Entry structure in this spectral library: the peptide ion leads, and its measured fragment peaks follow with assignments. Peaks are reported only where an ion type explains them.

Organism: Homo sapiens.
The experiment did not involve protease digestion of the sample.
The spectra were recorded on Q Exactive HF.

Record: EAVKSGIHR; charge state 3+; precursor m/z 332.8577
72.082	66	Imm-V
84.045	27	Imm-E-H2O
84.081	100	Imm-K-NH3
86.097	94	Imm-L/I
101.108	3	Imm-K
102.055	15	a1+
110.072	27	Imm-H
145.061	2	int. SG
156.593	6	y2++
173.092	7	a2+
175.119	43	y1+
183.077	6	b2-H2O+
201.088	3	b2+
228.171	7	int. VK
273.155	4	int. KSG
282.145	3	b3-H2O+
294.168	9	y2-H2O+
295.152	4	y2-NH3+
312.178	74	y2+
349.208	7	y6++
372.224	3	int. VKSG
386.238	4	int. AVKS
425.262	7	y3+
482.284	14	y4+
551.308	4	y5-H2O+
554.291	23	b6-H2O+
569.316	68	y5+
697.408	3	y6+
Conf.: very strong

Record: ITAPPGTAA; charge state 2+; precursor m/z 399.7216
70.066	30	Imm-P
74.061	18	Imm-T
86.097	100	Imm-L/I
90.056	35	y1+
141.103	8	int. AP-CO
155.082	5	int. PG
161.093	55	y2+
169.097	5	int. AP
187.145	21	a2+
197.129	17	b2-H2O+
215.140	16	b2+
252.135	17	int. PPG
353.182	10	int. PPGT
383.230	5	b4+
416.214	6	y5+
495.257	18	y6-H2O+
513.271	7	y6+
620.342	8	b7-H2O+
638.351	6	b7+
Conf.: very strong

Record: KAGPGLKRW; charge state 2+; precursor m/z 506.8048
84.081	70	Imm-K-NH3
86.097	22	Imm-L/I
101.108	7	a1+
159.091	3	Imm-W
183.113	5	b2-NH3+
200.139	7	b2+
205.097	2	y1+
240.133	3	b3-NH3+
257.160	3	b3+
361.198	2	y2+
489.291	3	y3+
659.398	3	y5+
756.455	17	y6+
813.474	44	y7+
884.512	34	y8+
1012.605	100	prec+
Conf.: very strong

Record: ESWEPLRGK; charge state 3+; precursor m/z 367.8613
84.045	33	Imm-E-H2O
84.081	32	Imm-K-NH3
86.097	21	Imm-L/I
102.056	26	a1+
129.103	31	y1-H2O+
159.092	100	Imm-W
189.087	4	a2+
199.071	15	b2-H2O+
204.135	7	y2+
285.689	5	y5++
341.205	8	y6-H2O++
343.210	6	y3-NH3+
360.236	9	y3+
456.292	5	y4-NH3+
473.320	37	y4+
570.372	74	y5+
699.415	8	y6+
Conf.: very strong